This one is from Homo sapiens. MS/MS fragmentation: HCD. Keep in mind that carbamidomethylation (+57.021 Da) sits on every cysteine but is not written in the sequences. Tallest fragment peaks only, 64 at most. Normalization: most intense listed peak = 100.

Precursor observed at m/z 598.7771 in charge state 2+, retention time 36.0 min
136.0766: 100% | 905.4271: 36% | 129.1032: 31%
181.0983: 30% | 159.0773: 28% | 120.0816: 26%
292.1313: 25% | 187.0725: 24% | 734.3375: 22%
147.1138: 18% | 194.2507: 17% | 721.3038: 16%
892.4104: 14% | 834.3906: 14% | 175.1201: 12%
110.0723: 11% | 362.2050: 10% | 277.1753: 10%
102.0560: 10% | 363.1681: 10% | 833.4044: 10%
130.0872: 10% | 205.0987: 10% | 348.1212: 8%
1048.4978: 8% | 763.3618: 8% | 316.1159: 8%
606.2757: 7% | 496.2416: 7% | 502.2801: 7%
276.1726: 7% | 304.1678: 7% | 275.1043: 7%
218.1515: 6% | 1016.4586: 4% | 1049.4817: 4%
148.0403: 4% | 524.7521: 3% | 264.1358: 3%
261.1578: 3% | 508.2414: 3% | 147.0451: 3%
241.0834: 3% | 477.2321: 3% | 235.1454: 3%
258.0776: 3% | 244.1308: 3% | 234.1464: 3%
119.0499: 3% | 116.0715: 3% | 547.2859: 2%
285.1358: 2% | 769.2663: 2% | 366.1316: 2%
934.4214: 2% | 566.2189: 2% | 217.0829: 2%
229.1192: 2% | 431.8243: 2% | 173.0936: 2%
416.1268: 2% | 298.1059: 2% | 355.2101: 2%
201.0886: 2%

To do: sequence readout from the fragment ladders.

The neutral mass of the precursor (m/z 598.7771, 2+) is 1195.540 Da.

Here is the y series, read from the C-terminus and starting from water plus a proton (19.018):
y1 147.1138: +128.0960 = K
y2 261.1578: +114.0440 = N
y3 362.2050: +101.0472 = T
y4 477.2321: +115.0271 = D
y5 606.2757: +129.0436 = E
y6 721.3038: +115.0281 = D
y7 834.3906: +113.0868 = L/I
y8 905.4271: +71.0365 = A
Subtracting the last y ion from MH+: 291.12 = possibly Q + Y (order not shown)

b fragments, read from the N-terminus, starting with one proton (1.007):
b2 292.1313: +291.1240 = possibly Q + Y (order not shown)
b3 363.1681: +71.0368 = A

These singly charged ions give only part of the sequence: [291.1240]ALDEDTNK. Read L as L or I.

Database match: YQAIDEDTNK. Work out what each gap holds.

291.1240 Da is YQ, whose residues add up to 291.122.
The whole peptide comes to 1195.536 Da, against 1195.540 measured.

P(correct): 99%
Peak labels: 147.1138: y1, 261.1578: y2, 362.2050: y3, 477.2321: y4, 606.2757: y5, 721.3038: y6, 834.3906: y7, 905.4271: y8, 292.1313: b2, 363.1681: b3, 129.1032: y1-H2O, 130.0872: y1-NH3, 244.1308: y2-NH3, 1016.4586: y9-NH3, 508.2414: y9-H2O++, 275.1043: b2-NH3, 264.1358: a2, 217.0829: internal DT, 229.1192: internal ID, 102.0560: immonium E, 136.0766: immonium Y